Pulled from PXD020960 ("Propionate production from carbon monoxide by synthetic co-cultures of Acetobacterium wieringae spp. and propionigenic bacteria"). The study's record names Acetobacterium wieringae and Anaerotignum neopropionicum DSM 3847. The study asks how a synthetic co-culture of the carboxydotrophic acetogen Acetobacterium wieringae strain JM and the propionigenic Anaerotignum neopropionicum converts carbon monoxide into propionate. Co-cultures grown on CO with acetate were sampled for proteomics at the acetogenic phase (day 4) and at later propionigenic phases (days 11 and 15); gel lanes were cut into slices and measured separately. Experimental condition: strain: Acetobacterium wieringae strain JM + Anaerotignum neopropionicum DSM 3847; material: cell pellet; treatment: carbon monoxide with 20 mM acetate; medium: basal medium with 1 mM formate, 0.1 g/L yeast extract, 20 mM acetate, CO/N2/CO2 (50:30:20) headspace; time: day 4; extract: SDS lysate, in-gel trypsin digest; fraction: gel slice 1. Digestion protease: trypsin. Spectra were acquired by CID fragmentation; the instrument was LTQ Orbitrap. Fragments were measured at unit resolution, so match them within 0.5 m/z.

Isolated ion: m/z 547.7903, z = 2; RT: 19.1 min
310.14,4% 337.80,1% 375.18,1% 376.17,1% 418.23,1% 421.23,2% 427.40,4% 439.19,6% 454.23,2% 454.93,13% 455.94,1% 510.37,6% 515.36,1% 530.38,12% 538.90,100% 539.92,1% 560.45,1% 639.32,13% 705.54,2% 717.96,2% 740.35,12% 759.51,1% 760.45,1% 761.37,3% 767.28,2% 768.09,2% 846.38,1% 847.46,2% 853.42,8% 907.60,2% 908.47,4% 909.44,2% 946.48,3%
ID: QILTEAEYK 99%
Modified residues: none | Chemical formula: C49H79N11O17 | Theoretical neutral mass: 1093.5655 Da | Explained intensity: 71% | Backbone bonds with an ion: 6 of 8 | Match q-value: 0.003 | Protein's organism: Acetobacterium wieringae | Observed mass: 1093.566 Da
Annotated peaks: {"y2": 310.14, "y3-H2O": 421.23, "y7 2+": 427.40, "y3": 439.19, "y4": 510.37, "precursor-H2O 2+": 538.90, "y5": 639.32, "y6": 740.35, "y7": 853.42}